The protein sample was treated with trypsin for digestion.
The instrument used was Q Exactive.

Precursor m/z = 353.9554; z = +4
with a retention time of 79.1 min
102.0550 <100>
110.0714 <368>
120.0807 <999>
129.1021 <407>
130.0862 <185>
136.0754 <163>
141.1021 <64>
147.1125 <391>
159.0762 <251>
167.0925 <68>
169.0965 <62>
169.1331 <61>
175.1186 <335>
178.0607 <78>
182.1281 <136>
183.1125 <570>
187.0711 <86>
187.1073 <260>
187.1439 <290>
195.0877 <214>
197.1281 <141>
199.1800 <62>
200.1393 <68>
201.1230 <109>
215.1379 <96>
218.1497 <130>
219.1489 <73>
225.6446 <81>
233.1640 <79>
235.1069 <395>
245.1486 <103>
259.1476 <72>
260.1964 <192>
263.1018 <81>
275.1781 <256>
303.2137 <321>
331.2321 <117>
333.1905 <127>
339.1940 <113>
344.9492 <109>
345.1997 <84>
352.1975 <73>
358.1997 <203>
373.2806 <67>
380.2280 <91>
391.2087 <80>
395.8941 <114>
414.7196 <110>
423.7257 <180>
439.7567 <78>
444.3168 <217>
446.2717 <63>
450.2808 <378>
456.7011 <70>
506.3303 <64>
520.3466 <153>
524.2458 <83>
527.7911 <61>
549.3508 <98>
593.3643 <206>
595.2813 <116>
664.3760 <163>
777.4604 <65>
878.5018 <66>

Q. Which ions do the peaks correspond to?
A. 110.0714 = H immonium | 120.0807 = F immonium | 175.1186 = y1 | 200.1393 = a2 | 225.6446 = y3++ | 259.1476 = b5-H2O++ | 275.1781 = y4++ | 303.2137 = y2 | 339.1940 = y8+++ | 352.1975 = internal HTL | 358.1997 = y9+++ | 380.2280 = b4-H2O | 395.8941 = y10+++ | 423.7257 = b8-H2O++ | 439.7567 = y7++ | 450.2808 = y3 | 527.7911 = y9-H2O++ | 549.3508 = y4 | 664.3760 = y5 | 777.4604 = y6 | 878.5018 = y7

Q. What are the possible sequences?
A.
  QVLGHTLDVFKR (99%)

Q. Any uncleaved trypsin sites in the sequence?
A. 1 skipped, after K11.

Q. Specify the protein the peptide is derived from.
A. DNA topoisomerase 3-beta-1 (TOP3B, O95985, Homo sapiens), residues 580 to 591.